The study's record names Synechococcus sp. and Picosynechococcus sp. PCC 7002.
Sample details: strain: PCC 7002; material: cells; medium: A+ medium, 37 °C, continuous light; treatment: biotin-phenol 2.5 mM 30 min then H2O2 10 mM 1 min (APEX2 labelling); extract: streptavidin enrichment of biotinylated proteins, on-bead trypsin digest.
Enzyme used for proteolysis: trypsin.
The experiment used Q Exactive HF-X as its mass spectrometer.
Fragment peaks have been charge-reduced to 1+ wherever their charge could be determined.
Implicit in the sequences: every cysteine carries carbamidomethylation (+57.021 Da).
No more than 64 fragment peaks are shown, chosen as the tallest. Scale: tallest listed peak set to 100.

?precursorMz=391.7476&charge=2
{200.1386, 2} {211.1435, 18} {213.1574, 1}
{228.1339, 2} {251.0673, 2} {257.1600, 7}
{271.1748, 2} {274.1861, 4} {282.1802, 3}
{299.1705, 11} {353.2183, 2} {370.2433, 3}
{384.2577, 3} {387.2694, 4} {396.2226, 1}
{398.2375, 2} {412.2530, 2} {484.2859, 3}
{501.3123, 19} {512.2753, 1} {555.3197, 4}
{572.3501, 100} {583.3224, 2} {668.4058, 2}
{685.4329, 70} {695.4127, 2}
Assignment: PLANIVR (medium); else PLANLVR (very low)
The sequence fits with Ile and with Leu.
Labelled peaks, taking the likeliest candidate:
m/z 200.14: int NI-CO
m/z 211.14: b2
m/z 213.16: int IV
m/z 228.13: int NI
m/z 257.16: y2-NH3
m/z 274.19: y2
m/z 282.18: b3
m/z 299.17: int LAN
m/z 370.24: y3-NH3
m/z 387.27: y3
m/z 396.22: b4
m/z 398.24: int ANIV
m/z 412.25: int LANI
m/z 484.29: y4-NH3
m/z 501.31: y4
m/z 555.32: y5-NH3
m/z 572.35: y5
m/z 668.41: y6-NH3
m/z 685.43: y6